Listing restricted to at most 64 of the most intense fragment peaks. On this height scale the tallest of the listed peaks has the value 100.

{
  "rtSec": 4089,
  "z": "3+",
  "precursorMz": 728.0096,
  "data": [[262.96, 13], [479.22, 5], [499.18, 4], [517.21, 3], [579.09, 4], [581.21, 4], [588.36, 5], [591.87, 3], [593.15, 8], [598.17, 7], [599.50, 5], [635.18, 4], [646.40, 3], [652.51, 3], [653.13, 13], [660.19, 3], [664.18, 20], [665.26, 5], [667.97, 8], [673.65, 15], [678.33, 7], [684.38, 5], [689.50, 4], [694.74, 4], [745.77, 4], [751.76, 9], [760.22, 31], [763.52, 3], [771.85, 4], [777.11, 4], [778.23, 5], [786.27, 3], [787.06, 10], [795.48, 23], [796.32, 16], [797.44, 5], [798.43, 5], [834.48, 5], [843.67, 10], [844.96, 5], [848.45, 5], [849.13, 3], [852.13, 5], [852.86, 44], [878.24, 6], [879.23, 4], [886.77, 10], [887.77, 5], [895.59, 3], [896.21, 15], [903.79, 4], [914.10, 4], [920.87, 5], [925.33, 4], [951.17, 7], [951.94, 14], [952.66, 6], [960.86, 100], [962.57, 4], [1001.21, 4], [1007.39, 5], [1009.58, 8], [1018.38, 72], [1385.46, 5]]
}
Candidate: KEKINAINTYEDVANSEDE
Chance of being right: 99%
Modified residues: none; Formula: C91H144N24O38; Matched intensity: 67%; Backbone bonds with an ion: 10 of 18; Protein match: Uncharacterized protein C3B8.09 (SPBC3B8.09, Q1MTS0); Taxon: Schizosaccharomyces pombe; Observed mass: 2181.007 Da; Residues the ladder does not order: K1-I4, N5-A6, N8-Y10, D12-V13, D18-E19
Interpreted peaks: 262.96 y2; 479.22 y4; 499.18 b4; 588.36 b10²⁺; 593.15 y5; 653.13 b11²⁺; 664.18 y6; 665.26 y6+i; 684.38 b6; 760.22 b13²⁺; 787.06 b14-NH3²⁺; 795.48 b14²⁺; 843.67 b15-H2O²⁺; 852.86 b15²⁺; 878.24 y8; 879.23 y8+i; 886.77 b16-H2O²⁺; 896.21 b16²⁺; 951.94 b17-NH3²⁺ or b17-H2O²⁺; 960.86 b17²⁺; 1007.39 y9; 1018.38 b18²⁺ or y18-H2O²⁺; 1385.46 y12

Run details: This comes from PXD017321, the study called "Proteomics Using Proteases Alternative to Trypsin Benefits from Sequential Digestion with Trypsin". The sample was sourced from Schizosaccharomyces pombe OY26. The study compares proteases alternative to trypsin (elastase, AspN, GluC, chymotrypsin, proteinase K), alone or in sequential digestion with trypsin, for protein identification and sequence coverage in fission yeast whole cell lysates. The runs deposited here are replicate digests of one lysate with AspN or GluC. Sample conditions: strain: oy26; material: whole cell lysate; extract: in-gel digest with GluC. The digest was prepared with Glu-C. The peptide ions were fragmented by CID; the mass spectrometer was LTQ Orbitrap Elite. MS2 resolution: low (0.5 m/z tolerance).